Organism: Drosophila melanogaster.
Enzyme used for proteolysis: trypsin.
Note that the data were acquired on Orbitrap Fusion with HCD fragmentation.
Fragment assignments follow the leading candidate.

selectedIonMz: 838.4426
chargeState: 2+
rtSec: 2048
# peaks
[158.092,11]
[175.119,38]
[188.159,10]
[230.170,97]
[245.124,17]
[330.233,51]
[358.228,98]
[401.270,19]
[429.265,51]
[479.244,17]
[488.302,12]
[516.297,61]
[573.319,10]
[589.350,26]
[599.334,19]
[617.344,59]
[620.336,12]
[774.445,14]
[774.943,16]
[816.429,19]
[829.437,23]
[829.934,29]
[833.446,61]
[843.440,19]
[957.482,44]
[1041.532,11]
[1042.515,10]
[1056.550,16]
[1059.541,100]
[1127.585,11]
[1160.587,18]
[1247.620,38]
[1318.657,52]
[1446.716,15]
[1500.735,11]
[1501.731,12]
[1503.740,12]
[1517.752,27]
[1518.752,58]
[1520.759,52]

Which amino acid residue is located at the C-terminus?
Residue: arginine (R).

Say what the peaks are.
158.09 → y1-NH3
175.12 → y1
230.17 → tag ion
245.12 → y2-NH3
330.23 → a1
358.23 → b1
401.27 → a2
429.27 → b2
488.30 → a3
516.30 → b3
589.35 → a4
599.33 → b4-H2O
617.34 → b4
620.34 → y6
829.44 → parent-H2O²⁺
829.93 → parent-NH3²⁺
833.45 → y9
843.44 → b6
957.48 → b8
1041.53 → y11-H2O
1042.52 → y11-NH3
1056.55 → b9
1059.54 → y11
1127.59 → b10
1160.59 → y12
1247.62 → y13
1318.66 → y14

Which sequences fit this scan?
#1 (+229.16)-QASTPEGGVASSLSR	99%

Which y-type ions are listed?
y1, y6, y9, y11, y12, y13 and y14.